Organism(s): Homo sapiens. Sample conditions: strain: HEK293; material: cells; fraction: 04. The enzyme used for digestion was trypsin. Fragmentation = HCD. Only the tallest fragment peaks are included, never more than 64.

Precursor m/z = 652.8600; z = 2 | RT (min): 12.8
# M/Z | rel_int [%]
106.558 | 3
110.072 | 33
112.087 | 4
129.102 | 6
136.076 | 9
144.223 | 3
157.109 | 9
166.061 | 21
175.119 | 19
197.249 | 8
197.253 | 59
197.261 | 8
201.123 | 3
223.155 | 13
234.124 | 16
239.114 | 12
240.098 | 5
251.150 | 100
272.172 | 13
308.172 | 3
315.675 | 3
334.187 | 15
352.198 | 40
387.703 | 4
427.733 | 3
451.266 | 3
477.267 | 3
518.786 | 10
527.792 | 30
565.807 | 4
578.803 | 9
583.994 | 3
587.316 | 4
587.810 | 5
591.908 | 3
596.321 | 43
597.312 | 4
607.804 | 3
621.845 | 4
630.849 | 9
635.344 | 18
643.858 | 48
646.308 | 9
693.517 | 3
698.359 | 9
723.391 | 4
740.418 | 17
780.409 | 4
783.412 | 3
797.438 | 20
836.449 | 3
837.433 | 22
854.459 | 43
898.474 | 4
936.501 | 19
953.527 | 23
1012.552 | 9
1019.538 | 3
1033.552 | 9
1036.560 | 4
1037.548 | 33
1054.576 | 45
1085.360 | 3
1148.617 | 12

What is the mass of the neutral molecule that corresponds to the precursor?
It is 1303.705 Da, since (m/z − 1.00728) × 2 gives that value.

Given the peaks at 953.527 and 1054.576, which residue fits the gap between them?
The gap equals 101.049 and corresponds to threonine (T), which has a residue mass of 101.048.

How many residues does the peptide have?
13 residues.

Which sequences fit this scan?
  LHTVGGPGSARPR: 90%

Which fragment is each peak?
110.07 = immonium H | 112.09 = immonium R-NH3 | 157.11 = y1-H2O | 175.12 = y1 | 201.12 = internal TV | 223.16 = a2 | 239.11 = internal HT | 251.15 = b2 | 272.17 = y2 | 334.19 = b3-H2O | 352.20 = b3 | 427.73 = y9²⁺ | 451.27 = b4 | 477.27 = y10²⁺ | 518.79 = y11-H2O²⁺ | 527.79 = y11²⁺ | 565.81 = b12²⁺ | 587.32 = y12-H2O²⁺ | 587.81 = y12-NH3²⁺ | 596.32 = y12²⁺ | 643.86 = precursor-H2O²⁺ | 723.39 = y7-NH3 | 740.42 = y7 | 780.41 = y8-NH3 | 797.44 = y8 | 836.45 = y9-H2O | 837.43 = y9-NH3 | 854.46 = y9 | 936.50 = y10-NH3 | 953.53 = y10 | 1033.55 = b11 | 1036.56 = y11-H2O | 1037.55 = y11-NH3 | 1054.58 = y11

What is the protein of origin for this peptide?
Protein capicua homolog (CIC, Q96RK0), residues 1250 to 1262.

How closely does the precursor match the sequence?
Calculation gives m/z 652.8627, hence an error of -4.2 ppm.

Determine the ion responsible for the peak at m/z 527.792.
m/z 527.792 is identified as y11²⁺, representing the last 11 residues (TVGGPGSARPR), charge 2+.